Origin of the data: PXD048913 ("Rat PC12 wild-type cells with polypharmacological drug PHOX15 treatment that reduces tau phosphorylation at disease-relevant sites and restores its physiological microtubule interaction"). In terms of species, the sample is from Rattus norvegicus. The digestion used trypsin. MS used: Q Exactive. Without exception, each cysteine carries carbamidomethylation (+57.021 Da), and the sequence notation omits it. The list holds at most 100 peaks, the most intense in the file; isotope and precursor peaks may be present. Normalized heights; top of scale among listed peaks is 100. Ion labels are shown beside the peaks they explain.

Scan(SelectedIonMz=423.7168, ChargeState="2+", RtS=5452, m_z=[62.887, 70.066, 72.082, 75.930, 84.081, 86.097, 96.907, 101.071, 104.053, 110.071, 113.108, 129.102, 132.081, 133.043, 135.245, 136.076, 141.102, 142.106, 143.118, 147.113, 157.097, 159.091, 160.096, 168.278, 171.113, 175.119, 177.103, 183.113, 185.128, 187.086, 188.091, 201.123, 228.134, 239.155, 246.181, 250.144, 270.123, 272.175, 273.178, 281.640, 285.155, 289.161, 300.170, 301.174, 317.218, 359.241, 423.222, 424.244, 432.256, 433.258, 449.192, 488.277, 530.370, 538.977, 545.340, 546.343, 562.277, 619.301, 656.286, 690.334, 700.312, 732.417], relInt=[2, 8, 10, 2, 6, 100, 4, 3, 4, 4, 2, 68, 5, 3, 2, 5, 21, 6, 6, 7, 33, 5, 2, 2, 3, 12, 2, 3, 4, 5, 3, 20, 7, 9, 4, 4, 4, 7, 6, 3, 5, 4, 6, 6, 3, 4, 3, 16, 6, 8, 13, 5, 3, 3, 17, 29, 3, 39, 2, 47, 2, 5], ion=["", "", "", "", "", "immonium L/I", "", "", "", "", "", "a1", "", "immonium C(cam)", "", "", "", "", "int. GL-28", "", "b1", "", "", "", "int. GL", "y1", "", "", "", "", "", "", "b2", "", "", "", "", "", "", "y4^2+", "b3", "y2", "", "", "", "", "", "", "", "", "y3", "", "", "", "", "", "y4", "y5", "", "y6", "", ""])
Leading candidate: [Carbamyl]-IAGLCNR (85%)
Error: +1.5 ppm
Explained intensity: 55%
Cleavages seen: 6 of 6
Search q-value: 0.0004
Neutral mass: 845.419 Da
Order not fixed by the main ion series: none